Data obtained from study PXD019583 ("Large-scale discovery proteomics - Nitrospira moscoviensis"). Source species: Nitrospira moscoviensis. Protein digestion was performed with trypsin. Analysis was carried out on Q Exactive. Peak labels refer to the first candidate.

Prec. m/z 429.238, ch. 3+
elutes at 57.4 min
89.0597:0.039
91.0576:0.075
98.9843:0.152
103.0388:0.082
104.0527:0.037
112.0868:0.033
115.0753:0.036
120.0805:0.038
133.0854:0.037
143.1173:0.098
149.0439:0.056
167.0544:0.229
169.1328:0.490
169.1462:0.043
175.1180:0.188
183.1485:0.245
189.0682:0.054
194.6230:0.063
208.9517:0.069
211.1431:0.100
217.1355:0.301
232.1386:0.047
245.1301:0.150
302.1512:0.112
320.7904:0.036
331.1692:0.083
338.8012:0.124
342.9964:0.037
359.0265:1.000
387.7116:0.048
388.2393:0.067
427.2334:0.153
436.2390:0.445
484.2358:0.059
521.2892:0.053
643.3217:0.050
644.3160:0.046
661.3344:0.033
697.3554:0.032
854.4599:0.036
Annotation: y1 +R at 175.12; y3 +GR at 388.24; y3^2 at 194.62; y6 +TGN[Deamidated] at 661.33; y6^2 at 331.17; y7^2 +L at 387.71; y8^2 +P at 436.24; y10^2 +GI at 521.29; b2 +LM at 245.13; b3 +G at 302.15; y6-H2O at 643.32; y8-H2O^2 at 427.23; a2 at 217.14; internal PLTGN[Deamidated] at 484.24; imm(M) at 104.05; imm(R-NH3) at 112.09
ID: LMGIPLTGN[Deamidated]GRR 98%
Monoisotopic mass: 1284.6972 Da
Bonds covered: 7 of 11
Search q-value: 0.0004
Residues the ladder does not order: L1-M2, T7-N9, G10-R11